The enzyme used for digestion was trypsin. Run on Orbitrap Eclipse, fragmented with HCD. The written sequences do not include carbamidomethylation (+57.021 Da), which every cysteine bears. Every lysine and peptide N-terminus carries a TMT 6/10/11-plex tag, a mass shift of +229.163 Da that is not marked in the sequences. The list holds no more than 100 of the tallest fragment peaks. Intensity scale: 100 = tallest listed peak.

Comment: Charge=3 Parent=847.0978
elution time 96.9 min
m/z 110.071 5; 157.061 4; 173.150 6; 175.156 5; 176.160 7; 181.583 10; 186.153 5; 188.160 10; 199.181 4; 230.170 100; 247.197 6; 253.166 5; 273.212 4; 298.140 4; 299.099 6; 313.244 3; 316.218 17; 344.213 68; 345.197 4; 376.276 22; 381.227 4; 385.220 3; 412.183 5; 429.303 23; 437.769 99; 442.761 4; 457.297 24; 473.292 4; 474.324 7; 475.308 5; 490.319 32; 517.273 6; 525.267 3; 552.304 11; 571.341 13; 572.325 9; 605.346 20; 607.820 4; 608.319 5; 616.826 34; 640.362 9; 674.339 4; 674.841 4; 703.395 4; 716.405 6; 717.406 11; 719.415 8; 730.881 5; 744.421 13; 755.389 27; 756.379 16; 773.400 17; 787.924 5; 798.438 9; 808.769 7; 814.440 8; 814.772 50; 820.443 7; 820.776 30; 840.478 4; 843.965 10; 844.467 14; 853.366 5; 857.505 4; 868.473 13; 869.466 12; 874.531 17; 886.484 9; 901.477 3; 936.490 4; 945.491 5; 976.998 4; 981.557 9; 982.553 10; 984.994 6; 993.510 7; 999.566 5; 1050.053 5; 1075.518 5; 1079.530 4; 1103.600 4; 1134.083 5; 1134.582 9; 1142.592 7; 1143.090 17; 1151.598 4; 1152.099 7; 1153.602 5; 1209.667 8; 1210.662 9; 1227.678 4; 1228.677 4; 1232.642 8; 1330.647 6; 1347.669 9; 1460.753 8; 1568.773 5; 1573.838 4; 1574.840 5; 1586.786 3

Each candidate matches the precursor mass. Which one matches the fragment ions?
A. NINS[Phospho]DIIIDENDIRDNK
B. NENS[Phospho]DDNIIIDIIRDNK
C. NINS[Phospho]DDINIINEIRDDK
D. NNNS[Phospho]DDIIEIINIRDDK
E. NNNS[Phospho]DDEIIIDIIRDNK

Best fit: A
Number of matched b and y ions: 22 for A, 8 for B, 8 for C, 2 for D and 7 for E.

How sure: 99%
Interpreted peaks:
mz,ion
230.170,cleaved tag
316.218,a1
344.213,b1
376.276,y1
381.227,y4++
385.220,DIR internal
429.303,a2
437.769,y5++
457.297,b2
473.292,y2-NH3
490.319,y2
552.304,y7++
571.341,b3
605.346,y3
607.820,y8-H2O++
608.319,y8-H2O++ iso1
616.826,y8++
640.362,b4-H3PO4
674.339,y9++
674.841,y9++ iso1
730.881,y10++
744.421,y4-NH3
755.389,b5-H3PO4
814.440,p-H3PO4+++
843.965,y12++
844.467,y12++ iso1
853.366,b5
857.505,y5-NH3
868.473,b6-H3PO4
874.531,y5
901.477,y13++
981.557,b7-H3PO4
982.553,b7-H3PO4 iso1
1079.530,b7
1103.600,y7
1209.667,b9-H3PO4
1210.662,b9-H3PO4 iso1
1232.642,y8
1330.647,y9-NH3
1347.669,y9
1460.753,y10
1573.838,y11
1574.840,y11 iso1